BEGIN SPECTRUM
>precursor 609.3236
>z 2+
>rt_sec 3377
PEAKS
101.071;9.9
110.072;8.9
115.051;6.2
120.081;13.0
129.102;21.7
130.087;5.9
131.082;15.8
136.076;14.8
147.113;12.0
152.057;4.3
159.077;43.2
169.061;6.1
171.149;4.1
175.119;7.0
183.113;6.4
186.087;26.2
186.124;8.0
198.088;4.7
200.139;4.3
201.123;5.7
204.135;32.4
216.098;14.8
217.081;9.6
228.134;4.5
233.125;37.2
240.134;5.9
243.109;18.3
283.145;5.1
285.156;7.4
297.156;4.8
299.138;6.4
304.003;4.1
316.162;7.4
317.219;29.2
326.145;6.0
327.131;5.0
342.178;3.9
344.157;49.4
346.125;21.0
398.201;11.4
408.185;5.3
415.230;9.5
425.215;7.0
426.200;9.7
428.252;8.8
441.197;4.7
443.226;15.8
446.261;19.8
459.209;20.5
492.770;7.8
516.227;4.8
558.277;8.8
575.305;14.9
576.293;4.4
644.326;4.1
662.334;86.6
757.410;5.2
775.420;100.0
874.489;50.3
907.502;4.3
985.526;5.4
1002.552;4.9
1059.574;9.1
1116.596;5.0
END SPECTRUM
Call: TGGQVISEELGK (almost certain)
Mods: none | Formula: C51H88N14O20 | Calculated monoisotopic mass: 1216.6299 Da | Error: +2.2 ppm | Source protein: Chaperonin GroEL (groEL, A0AAI8QI73) | Position in protein: 295-306 | Organism: Helicobacter cinaedi | Peptide ends: one end was not made by the enzyme | Stretches of unproven order: none
Peak annotations: y1 at 147.113; y2 at 204.135; y3 at 317.219; y4 at 446.261; y5 at 575.305; y6 at 662.334; y7 at 775.420; y8 at 874.489; y9 at 1002.552; y10 at 1059.574; y11 at 1116.596; b2 at 159.077; b3 at 216.098; b4 at 344.157; b5 at 443.226; y1-H2O at 129.102; y1-NH3 at 130.087; y2-H2O at 186.124; y4-H2O at 428.252; y5-NH3 at 558.277; y6-H2O at 644.326; y7-H2O at 757.410; y9-NH3 at 985.526; y9-H2O²⁺ at 492.770; b3-H2O at 198.088; b4-H2O at 326.145; b4-NH3 at 327.131; b5-H2O at 425.215; b5-NH3 at 426.200; a2 at 131.082; a4 at 316.162; a5 at 415.230; internal GG at 115.051; internal IS-H2O at 183.113; internal GQ at 186.087; internal QV-CO at 200.139; internal IS at 201.123; internal SE at 217.081; internal QV at 228.134; internal GGQ at 243.109; internal GQV at 285.156; internal GGQV at 342.178; internal SEE at 346.125; internal ISEE at 459.209; immonium Q at 101.071

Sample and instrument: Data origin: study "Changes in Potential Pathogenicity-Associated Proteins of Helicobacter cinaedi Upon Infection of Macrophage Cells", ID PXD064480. The specimen is from Helicobacter cinaedi CCUG 18818 = ATCC BAA-847. Digested with trypsin. Data were collected on Q Exactive HF.